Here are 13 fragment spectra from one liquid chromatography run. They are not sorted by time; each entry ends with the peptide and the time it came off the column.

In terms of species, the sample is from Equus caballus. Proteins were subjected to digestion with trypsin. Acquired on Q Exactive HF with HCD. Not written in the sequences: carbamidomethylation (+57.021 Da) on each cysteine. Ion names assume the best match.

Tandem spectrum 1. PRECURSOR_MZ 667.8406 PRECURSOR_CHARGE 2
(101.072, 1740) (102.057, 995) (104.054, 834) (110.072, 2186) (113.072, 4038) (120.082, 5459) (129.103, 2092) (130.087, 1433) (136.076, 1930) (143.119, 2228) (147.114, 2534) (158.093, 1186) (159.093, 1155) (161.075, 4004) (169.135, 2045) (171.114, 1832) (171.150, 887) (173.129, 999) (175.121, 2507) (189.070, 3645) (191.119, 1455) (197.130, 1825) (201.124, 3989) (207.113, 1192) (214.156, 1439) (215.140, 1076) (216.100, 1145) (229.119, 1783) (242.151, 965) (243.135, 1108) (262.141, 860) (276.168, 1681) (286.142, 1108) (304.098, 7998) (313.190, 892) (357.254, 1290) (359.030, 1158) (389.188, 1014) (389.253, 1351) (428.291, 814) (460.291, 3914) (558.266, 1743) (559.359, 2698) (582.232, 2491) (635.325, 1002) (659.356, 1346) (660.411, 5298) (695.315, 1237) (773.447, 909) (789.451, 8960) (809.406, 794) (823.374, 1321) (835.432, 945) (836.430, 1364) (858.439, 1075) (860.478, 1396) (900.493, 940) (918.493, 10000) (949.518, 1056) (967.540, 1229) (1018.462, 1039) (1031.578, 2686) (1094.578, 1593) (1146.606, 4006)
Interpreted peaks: y1 +R (175.121), y2 +T (276.168), y3 +L (389.253), y4 +A (460.291), y5 +V (559.359), y6 +T (660.411), y7 +E (789.451), y8 +E (918.493), y9 +L (1031.578), y10 +D (1146.606), b2 +GM (189.070), b3 +D (304.098), y1-NH3 (158.093), a2 (161.075), int(VA-CO) (143.119), int(VA) (171.114), int(TV-CO) (173.129), int(LT-H2O) (197.130), int(TV) (201.124), int(LT) (215.140), int(DL) (229.119), int(LE) (243.135), immonium E (102.057), immonium M (104.054)
Peptide call: GMDLEETVALTR (0.99)
Likely also present: QLSFSLSSEPIK, 2+, precursor 668.37. Ions: y1 (147.114), b2 (242.151), y3 (357.254), y7 (773.447), y8 (860.478), y10 (1094.578)
Eluted at 33.2 min

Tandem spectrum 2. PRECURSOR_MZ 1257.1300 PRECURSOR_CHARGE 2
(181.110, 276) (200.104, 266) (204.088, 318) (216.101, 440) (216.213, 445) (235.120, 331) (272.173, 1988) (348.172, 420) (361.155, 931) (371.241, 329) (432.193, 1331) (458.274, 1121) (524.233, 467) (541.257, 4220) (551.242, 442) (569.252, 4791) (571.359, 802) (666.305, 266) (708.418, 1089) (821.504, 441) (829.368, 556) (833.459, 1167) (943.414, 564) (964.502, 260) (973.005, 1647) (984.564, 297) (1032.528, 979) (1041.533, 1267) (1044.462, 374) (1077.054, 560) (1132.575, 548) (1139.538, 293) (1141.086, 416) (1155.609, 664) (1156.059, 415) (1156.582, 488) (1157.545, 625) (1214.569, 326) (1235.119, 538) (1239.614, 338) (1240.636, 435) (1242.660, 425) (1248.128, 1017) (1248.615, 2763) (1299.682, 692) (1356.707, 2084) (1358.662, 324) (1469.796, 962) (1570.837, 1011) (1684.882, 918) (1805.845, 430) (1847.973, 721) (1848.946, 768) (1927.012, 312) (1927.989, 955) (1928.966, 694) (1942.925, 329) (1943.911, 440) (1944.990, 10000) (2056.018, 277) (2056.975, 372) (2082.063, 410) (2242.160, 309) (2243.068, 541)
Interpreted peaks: y2 +PR (272.173), y3 +V (371.241), y4 +S (458.274), y5 +L (571.359), y6 +H (708.418), y7 +L (821.504), y8 +Y (984.564), y11 +SGN (1242.660), y12 +G (1299.682), y13 +G (1356.707), y14 +L (1469.796), y15 +T (1570.837), y16 +N (1684.882), y18 +PY (1944.990), y18^2+ (973.005), y19 +H (2082.063), y19^2+ (1041.533), y20^2+ +A (1077.054), y21^2+ +Q (1141.086), b3 +TMQ (361.155), b4 +A (432.193), b5 +H (569.252), b6 +P (666.305), b7 +Y (829.368), b8 +N (943.414), b9 +T (1044.462), b10 +L (1157.545), b11 +G (1214.569), b17 (1805.845), y18-NH3 (1927.989), y19-H2O^2+ (1032.528), y21-NH3^2+ (1132.575), b5-H2O (551.242), b10-H2O (1139.538), a5 (541.257), prec-H2O^2+ (1248.128), prec-NH3^2+ (1248.615), int(QA) (200.104), int(HP) (235.120)
Peptide call: TMQAHPYNTLGGSGNYLHLSVPR (0.99)
Eluted at 28.4 min

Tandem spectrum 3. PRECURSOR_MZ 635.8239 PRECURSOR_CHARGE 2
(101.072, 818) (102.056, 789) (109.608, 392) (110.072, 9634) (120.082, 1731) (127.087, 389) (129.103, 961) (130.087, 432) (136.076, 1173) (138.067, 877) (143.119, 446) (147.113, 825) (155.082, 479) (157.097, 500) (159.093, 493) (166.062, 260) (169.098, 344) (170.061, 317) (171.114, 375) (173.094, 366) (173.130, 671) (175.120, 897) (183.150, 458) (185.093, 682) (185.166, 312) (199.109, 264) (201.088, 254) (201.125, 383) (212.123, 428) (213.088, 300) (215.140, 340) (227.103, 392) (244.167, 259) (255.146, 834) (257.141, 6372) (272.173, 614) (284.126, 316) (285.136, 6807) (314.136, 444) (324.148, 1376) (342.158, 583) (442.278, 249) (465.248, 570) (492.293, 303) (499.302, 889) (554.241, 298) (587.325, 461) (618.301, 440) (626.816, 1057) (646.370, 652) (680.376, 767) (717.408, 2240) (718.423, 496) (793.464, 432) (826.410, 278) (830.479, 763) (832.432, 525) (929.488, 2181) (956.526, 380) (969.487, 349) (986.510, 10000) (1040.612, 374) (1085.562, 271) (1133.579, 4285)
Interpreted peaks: y1 +R (175.120), y2 +P (272.173), y4 +GL (442.278), y5 +G (499.302), y6 +F (646.370), y7 +A (717.408), y8 +D (832.432), y9 +P (929.488), y9^2+ (465.248), y10 +G (986.510), y11 +F (1133.579), b2 +HF (285.136), b3 +G (342.158), b5 +PD (554.241), y2-NH3 (255.146), y10-NH3 (969.487), b3-H2O (324.148), a2 (257.141), prec-H2O^2+ (626.816), int(GP-CO) (127.087), int(GL-CO) (143.119), int(GP) (155.082), int(GL) (171.114), int(PD-CO) (185.093), int(PD) (213.088), int(PDA) (284.126), immonium H (110.072), immonium F (120.082)
Peptide call: HFGPDAFGGLPR (0.99)
Eluted at 28.6 min

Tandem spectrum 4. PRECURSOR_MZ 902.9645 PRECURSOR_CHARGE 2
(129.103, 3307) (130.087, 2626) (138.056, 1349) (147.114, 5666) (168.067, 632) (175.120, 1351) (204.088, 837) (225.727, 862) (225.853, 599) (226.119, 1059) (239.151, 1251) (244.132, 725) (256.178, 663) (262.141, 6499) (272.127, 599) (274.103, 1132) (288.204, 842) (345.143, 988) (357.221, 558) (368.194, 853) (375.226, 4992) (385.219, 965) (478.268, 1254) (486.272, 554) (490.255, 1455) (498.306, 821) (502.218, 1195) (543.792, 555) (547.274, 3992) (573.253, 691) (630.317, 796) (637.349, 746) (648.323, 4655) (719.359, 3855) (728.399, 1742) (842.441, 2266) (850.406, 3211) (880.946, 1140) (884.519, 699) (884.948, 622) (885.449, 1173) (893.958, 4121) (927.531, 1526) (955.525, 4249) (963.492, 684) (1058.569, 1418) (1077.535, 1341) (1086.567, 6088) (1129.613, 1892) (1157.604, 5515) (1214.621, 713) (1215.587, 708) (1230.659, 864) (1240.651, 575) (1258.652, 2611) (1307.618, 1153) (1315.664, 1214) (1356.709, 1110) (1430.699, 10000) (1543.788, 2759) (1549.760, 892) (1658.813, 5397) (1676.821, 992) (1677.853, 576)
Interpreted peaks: y1 +K (147.114), y2 +D (262.141), y3 +L (375.226), y4 +D (490.255), y5 +G (547.274), y6 +T (648.323), y7 +A (719.359), y8 +M (850.406), y9 +L (963.492), y10 +N (1077.535), y12 +TE (1307.618), y14 +EI (1549.760), b2 +VR (256.178), b3 +E (385.219), b4 +I (498.306), b6 +TE (728.399), b7 +N (842.441), b8 +L (955.525), b8^2+ (478.268), b9 +M (1086.567), b9^2+ (543.792), b10 +A (1157.604), b11 +T (1258.652), b12 +G (1315.664), b13 +D (1430.699), b14 +L (1543.788), b15 +D (1658.813), y1-H2O (129.103), y1-NH3 (130.087), y2-H2O (244.132), y6-H2O (630.317), b2-NH3 (239.151), b3-NH3 (368.194), b11-H2O (1240.651), a8 (927.531), a9 (1058.569), a10 (1129.613), a11 (1230.659), prec-H2O^2+ (893.958), int(TGD) (274.103), int(TEN) (345.143)
Peptide call: VREITENLMATGDLDK (0.99)
Eluted at 27.5 min

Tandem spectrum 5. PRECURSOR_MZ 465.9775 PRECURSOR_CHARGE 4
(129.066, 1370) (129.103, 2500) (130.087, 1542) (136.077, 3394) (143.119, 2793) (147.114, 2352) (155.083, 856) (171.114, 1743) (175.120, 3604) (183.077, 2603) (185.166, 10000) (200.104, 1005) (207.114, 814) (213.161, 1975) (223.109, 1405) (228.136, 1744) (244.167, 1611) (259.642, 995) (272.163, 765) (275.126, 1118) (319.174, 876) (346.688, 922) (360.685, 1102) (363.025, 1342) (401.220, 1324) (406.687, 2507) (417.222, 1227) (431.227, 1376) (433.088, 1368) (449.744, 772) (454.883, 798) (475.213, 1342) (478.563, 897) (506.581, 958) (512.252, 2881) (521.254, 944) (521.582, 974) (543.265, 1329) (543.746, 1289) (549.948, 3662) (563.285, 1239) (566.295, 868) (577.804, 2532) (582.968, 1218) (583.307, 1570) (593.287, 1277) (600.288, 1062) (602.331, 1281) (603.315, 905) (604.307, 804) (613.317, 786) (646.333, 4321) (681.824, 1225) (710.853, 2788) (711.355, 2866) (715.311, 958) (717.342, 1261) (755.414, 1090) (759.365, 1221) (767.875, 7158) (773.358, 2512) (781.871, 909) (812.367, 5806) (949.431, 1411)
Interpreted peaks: y1 +R (175.120), y3 +SG (319.174), y5 +SH (543.265), y7 +GD (715.311), y8 +P (812.367), y8^2+ (406.687), y9 +H (949.431), y9^2+ (475.213), y10^2+ +H (543.746), y11^2+ +L (600.288), y12^2+ +Y (681.824), y12^3+ (454.883), y13^2+ +A (717.342), y13^3+ (478.563), y15^3+ +GA (521.254), b2-H2O (183.077), a3 (272.163), int(GAA) (200.104), int(AVG) (228.136), immonium Y (136.077)
Peptide call: [Acetyl]-SAVGAAYLHHPGDSHSGR (0.99)
Eluted at 20.3 min

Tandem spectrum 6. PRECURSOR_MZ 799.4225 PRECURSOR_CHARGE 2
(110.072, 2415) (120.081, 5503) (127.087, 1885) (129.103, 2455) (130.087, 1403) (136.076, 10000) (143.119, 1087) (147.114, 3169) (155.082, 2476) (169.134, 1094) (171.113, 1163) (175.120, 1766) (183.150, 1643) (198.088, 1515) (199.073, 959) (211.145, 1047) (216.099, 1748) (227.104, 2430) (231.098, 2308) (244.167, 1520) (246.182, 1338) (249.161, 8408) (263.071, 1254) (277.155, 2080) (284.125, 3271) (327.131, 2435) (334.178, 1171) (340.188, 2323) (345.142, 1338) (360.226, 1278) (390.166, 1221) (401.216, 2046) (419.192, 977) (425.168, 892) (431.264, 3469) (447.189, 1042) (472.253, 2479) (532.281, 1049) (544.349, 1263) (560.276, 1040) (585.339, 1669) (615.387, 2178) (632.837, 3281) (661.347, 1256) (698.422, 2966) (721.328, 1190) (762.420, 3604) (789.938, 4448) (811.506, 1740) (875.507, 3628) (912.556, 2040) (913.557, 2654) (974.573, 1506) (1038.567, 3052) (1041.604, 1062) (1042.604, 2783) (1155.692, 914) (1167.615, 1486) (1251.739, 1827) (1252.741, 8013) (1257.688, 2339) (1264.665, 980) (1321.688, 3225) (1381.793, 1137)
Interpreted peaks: y1 +K (147.114), y2 +V (246.182), y3 +N (360.226), y4 +A (431.264), y5 +I (544.349), y6 +A (615.387), y7 +M[Oxidation] (762.420), y8 +L (875.507), y9 +Y (1038.567), y10 +E (1167.615), y11 +P (1264.665), y11^2+ (632.837), y12 +G (1321.688), y12^2+ (661.347), b2 +YL (277.155), b3 +G (334.178), b5 +PE (560.276), y1-H2O (129.103), y1-NH3 (130.087), y7-CH4SO (698.422), y8-CH4SO (811.506), y9-CH4SO (974.573), y12-CH4SO (1257.688), a2 (249.161), a5 (532.281), int(GPE) (284.125), int(PEY) (390.166), int(GPEY) (447.189), int(PEYLM[Oxidation]A) (721.328), immonium Y (136.076)
Peptide call: YLGPEYLM[Oxidation]AIANVK (0.99)
Eluted at 38.7 min

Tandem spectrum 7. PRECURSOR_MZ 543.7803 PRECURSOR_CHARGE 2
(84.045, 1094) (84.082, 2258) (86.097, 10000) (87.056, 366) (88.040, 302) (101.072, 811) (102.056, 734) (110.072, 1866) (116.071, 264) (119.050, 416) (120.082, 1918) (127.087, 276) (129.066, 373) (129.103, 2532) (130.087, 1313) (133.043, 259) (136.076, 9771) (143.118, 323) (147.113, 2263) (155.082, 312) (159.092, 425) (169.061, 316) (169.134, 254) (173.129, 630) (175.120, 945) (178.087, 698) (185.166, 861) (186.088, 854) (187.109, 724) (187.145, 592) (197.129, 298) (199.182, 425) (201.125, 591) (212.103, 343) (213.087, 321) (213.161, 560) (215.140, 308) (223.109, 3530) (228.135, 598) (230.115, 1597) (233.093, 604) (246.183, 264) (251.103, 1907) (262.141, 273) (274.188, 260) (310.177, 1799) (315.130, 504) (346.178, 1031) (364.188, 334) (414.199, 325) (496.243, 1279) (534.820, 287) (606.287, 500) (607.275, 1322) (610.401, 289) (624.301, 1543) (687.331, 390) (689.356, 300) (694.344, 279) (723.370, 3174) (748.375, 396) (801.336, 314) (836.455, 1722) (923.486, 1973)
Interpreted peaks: y1 +K (147.113), y2 +Y (310.177), y4 +GE (496.243), y5 +Q (624.301), y6 +V (723.370), y7 +I (836.455), y8 +S (923.486), b2 +YS (251.103), b3 +I (364.188), y1-H2O (129.103), y1-NH3 (130.087), y5-H2O (606.287), y5-NH3 (607.275), b2-H2O (233.093), b3-H2O (346.178), a2 (223.109), int(SI-CO) (173.129), int(IV-CO) (185.166), int(QG) (186.088), int(SI) (201.125), int(IV) (213.161), int(VQ) (228.135), int(QGE) (315.130), int(VQGE) (414.199), immonium E-H2O (84.045), immonium K-NH3 (84.082), immonium L/I (86.097), immonium Q (101.072), immonium E (102.056), immonium Y (136.076)
Peptide call: YSIVQGEYK (0.99)
Eluted at 22.6 min

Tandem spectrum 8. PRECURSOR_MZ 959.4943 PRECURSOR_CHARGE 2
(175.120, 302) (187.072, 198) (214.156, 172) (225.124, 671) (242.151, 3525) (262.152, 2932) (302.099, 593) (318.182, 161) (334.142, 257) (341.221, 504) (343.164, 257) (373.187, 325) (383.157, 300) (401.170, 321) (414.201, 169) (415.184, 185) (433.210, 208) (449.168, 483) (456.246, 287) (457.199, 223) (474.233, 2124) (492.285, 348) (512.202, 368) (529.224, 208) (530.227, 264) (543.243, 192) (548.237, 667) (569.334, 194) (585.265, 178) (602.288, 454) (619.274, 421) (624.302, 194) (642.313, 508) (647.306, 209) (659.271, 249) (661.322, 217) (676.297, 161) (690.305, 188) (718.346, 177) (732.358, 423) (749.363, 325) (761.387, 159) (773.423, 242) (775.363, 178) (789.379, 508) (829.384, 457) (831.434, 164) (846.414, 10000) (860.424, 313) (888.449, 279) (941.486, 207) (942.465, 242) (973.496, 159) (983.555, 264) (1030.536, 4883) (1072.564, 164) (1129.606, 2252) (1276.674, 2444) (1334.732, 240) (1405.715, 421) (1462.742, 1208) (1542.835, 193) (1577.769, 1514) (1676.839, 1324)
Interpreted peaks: y1 +R (175.120), y2 +S (262.152), y4 +PD (474.233), y5 +Q (602.288), y6 +F (749.363), y7 +P (846.414), y9 +AL (1030.536), y10 +V (1129.606), y11 +F (1276.674), y12 +E (1405.715), y13 +G (1462.742), y14 +D (1577.769), y15 +V (1676.839), b2 +LQ (242.151), b3 +V (341.221), b4 +D (456.246), b6 +GE (642.313), b7 +F (789.379), b8 +V (888.449), b10 +AL (1072.564), y5-NH3 (585.265), y7-NH3 (829.384), b2-NH3 (225.124), b6-H2O (624.302), b9-H2O (941.486), b9-NH3 (942.465), a2 (214.156), a7 (761.387), int(GE) (187.072), int(DGE) (302.099), int(FVA) (318.182), int(GEF) (334.142), int(QVD) (343.164), int(PFQ) (373.187), int(VDGE) (401.170), int(GEFV) (433.210), int(DGEF) (449.168)
Peptide call: LQVDGEFVALPFQPDSR (0.99)
Eluted at 42.7 min

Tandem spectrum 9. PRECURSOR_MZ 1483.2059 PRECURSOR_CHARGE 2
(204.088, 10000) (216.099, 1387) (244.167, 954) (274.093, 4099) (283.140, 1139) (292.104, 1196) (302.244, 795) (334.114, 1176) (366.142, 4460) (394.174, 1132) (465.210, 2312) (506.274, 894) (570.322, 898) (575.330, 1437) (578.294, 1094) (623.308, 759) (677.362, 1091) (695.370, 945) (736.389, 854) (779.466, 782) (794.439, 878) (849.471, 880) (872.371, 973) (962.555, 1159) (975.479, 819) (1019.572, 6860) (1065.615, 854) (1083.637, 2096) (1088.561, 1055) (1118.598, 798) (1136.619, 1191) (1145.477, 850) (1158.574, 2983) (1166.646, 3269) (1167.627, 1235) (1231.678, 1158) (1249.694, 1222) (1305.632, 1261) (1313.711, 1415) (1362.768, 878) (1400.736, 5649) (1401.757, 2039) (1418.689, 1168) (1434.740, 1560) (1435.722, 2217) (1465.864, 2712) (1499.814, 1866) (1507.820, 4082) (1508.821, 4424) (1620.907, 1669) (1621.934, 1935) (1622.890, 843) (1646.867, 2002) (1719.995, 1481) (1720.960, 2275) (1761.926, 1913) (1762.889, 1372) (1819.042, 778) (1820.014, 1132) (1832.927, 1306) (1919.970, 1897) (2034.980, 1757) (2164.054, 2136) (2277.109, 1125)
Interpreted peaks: y4 (575.330), y8 (1019.572), y9 +F (1166.646), y10 +F (1313.711), y11 +S (1400.736), y12 +V (1499.814), y13 +F (1646.867), y14 +D (1761.926), y15 +A (1832.927), y16 +S (1919.970), y17 +D (2034.980), y18 +E (2164.054), y19 +L (2277.109)
Peptide call: SSPSNSELEDSADFVSFFPTFVWTLR (0.99)
Eluted at 48.7 min

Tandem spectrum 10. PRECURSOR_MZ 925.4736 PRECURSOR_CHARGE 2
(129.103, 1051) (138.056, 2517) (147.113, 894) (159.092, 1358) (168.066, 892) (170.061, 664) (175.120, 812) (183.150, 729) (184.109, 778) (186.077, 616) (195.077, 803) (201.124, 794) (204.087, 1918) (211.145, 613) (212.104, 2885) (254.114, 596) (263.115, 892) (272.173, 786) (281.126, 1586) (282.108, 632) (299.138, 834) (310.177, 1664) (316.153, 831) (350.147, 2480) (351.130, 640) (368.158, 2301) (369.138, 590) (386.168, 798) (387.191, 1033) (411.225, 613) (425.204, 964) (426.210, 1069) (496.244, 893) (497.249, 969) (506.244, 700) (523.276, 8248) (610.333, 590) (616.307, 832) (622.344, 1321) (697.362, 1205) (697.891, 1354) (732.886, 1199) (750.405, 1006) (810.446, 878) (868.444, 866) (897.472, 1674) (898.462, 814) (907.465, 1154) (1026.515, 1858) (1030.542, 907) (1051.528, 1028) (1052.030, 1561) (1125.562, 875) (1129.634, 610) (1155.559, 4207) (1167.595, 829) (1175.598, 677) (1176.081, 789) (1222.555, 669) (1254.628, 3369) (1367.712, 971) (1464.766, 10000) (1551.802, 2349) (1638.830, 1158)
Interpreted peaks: y1 +R (175.120), y4 +PHN (523.276), y5 +V (622.344), y6 +Q (750.405), y7 +F (897.472), y8 +E (1026.515), y9 +E (1155.559), y10 +V (1254.628), y11 +I (1367.712), y12 +P (1464.766), y12^2+ (732.886), y13 +S (1551.802), y14 +S (1638.830), y15^2+ +P (868.444), b2 +NP (212.104), b3 +S (299.138), b4 +S (386.168), y4-NH3 (506.244), b2-NH3 (195.077), b3-H2O (281.126), b3-NH3 (282.108), b4-H2O (368.158), b4-NH3 (369.138), a2 (184.109), int(PI-CO) (183.150), int(PI) (211.145)
Peptide call: NPSSPIVEEFQVPHNR (0.90)
Eluted at 27.9 min

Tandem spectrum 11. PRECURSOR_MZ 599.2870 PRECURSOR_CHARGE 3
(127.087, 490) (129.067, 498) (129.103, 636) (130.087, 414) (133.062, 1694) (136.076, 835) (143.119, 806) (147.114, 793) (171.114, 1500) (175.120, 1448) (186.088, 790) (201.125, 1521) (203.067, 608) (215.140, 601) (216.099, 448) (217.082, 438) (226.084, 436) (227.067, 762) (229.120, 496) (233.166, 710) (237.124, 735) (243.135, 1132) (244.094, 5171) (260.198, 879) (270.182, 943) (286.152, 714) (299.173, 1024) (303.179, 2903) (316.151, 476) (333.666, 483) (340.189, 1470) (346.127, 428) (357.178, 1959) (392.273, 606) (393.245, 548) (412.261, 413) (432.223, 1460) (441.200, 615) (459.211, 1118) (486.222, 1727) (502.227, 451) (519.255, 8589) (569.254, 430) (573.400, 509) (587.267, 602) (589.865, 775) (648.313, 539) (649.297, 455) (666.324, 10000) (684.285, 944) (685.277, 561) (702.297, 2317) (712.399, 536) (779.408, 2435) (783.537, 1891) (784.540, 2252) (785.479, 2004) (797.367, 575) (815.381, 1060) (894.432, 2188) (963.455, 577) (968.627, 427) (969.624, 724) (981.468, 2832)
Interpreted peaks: y1 +R (175.120), y2 +Q (303.179), y3 +E (432.223), y4 +S (519.255), y5 +F (666.324), y5^2+ (333.666), y6 +L (779.408), y7 +D (894.432), y8 +S (981.468), b2 +DQ (244.094), b3 +L (357.178), b4 +E (486.222), b5 +T (587.267), b6 +D (702.297), b7 +I (815.381), y2-NH3 (286.152), y4-NH3 (502.227), y5-H2O (648.313), y5-NH3 (649.297), y8-H2O (963.455), b2-H2O (226.084), b2-NH3 (227.067), b5-H2O (569.254), b6-H2O (684.285), b6-NH3 (685.277), b7-H2O (797.367), a2 (216.099), int(IS) (201.125), int(SD) (203.067), int(LE-CO) (215.140), int(TD) (217.082), int(DI) (229.120), int(LE) (243.135), int(DIS) (316.151), int(ETD) (346.127), int(LETD) (459.211)
Peptide call: DQLETDISDLFSEQR (0.99)
Eluted at 44.6 min

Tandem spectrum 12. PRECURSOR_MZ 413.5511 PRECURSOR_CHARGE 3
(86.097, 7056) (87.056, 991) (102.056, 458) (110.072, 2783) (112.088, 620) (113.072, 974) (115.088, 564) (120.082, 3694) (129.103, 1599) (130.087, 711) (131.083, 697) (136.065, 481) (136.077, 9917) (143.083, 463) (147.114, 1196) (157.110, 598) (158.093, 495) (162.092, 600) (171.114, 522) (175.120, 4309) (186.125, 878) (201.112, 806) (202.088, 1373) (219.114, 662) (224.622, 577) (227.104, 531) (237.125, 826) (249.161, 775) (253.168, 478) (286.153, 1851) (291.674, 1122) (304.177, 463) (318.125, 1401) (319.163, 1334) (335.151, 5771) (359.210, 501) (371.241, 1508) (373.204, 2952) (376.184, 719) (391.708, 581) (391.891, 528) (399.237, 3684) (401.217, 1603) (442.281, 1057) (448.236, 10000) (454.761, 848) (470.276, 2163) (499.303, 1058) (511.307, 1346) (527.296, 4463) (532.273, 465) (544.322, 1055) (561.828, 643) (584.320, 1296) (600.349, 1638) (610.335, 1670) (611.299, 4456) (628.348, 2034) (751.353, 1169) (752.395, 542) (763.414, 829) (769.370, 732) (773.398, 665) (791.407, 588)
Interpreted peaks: y1 +R (175.120), y2 +C (335.151), y3 +L (448.236), y3^2+ (224.622), y4 +Y (611.299), y6 +GT (769.370), b2 +RE (286.153), b3 +I (399.237), b4 +A (470.276), b5 +G (527.296), b6 +T (628.348), b7 +Y (791.407), y1-H2O (157.110), y1-NH3 (158.093), y2-NH3 (318.125), y6-H2O (751.353), y6-H2O^2+ (376.184), b6-H2O (610.335), b7-H2O (773.398), a3 (371.241), a4 (442.281), a5 (499.303), a6 (600.349), a7 (763.414), immonium L/I (86.097), immonium E (102.056), immonium R-NH3 (112.088), immonium Y (136.077)
Peptide call: REIAGTYLCR (0.99)
Eluted at 20.3 min

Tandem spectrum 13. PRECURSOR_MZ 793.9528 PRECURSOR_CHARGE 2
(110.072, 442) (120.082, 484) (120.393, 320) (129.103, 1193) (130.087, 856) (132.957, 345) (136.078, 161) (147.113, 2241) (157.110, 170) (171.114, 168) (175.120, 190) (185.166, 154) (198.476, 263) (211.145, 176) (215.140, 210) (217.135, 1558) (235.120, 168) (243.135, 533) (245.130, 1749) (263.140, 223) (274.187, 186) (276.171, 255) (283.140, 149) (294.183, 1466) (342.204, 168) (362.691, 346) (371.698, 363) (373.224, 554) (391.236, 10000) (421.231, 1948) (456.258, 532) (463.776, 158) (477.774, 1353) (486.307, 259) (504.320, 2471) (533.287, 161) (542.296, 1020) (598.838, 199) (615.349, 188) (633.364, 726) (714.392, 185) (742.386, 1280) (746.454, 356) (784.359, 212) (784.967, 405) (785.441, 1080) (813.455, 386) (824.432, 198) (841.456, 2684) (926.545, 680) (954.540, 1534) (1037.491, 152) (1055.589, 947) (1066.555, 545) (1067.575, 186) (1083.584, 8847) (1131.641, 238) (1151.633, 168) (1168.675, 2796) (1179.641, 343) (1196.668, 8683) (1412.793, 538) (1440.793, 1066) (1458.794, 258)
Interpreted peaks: y1 +K (147.113), y2 +F (294.183), y3 +P (391.236), y4 +L (504.320), y5 +E (633.364), y6 +I (746.454), y10 (1131.641), b4 (456.258), b7 +GTQ (742.386), b7^2+ (371.698), b8 +V (841.456), b8^2+ (421.231), b9 +I (954.540), b9^2+ (477.774), b10 +E (1083.584), b10^2+ (542.296), b11 +L (1196.668), b11^2+ (598.838), b13 +PF (1440.793), y1-H2O (129.103), y1-NH3 (130.087), y2-H2O (276.171), y3-H2O (373.224), y4-H2O (486.307), y5-H2O (615.349), y13-H2O (1412.793), b7-H2O^2+ (362.691), b8-NH3 (824.432), b10-NH3 (1066.555), b10-H2O^2+ (533.287), b11-NH3 (1179.641), a7 (714.392), a8 (813.455), a9 (926.545), a10 (1055.589), a11 (1168.675), prec-NH3^2+ (785.441), int(VA) (171.114), int(LP) (211.145), int(IE-CO) (215.140), int(PF-CO) (217.135), int(IE) (243.135), int(PF) (245.130), int(VIE) (342.204), immonium F (120.082)
Peptide call: RVAEGTQVIELPFK (0.99)
Eluted at 30.6 min